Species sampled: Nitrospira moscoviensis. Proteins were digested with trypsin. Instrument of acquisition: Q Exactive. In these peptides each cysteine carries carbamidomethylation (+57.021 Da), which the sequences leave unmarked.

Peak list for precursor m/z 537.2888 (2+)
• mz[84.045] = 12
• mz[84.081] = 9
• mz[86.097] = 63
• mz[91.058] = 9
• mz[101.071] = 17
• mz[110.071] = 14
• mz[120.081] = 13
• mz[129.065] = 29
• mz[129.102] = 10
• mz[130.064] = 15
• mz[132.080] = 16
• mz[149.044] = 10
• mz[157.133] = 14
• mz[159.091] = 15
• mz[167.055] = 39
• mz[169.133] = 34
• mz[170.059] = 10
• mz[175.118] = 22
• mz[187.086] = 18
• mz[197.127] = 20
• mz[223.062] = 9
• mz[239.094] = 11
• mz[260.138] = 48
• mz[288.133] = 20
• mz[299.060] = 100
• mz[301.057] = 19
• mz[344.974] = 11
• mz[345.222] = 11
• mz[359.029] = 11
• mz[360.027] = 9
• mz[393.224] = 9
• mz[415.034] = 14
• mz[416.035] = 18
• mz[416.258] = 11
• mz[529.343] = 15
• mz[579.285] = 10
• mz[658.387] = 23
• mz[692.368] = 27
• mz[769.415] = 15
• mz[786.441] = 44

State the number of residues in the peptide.
Peptide length = 9 residues.

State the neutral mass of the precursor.
Using (m/z − 1.00728) × 2, the mass is 1072.563 Da.

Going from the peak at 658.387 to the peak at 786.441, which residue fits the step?
Observed 128.054, residue mass 128.059, matched to glutamine (Q).

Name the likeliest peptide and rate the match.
{"TWQELAGLR": "99%"}

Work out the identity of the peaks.
imm E-18 (84.045), imm L/I (86.097), imm Q (101.071), imm W (159.091), y1 (175.118), a2 (260.138), b2 (288.133), y3 (345.222), y4 (416.258), y5 (529.343), y6 (658.387), y7-17 (769.415), y7 (786.441)

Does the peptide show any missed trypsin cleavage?
The peptide contains none.

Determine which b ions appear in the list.
b2.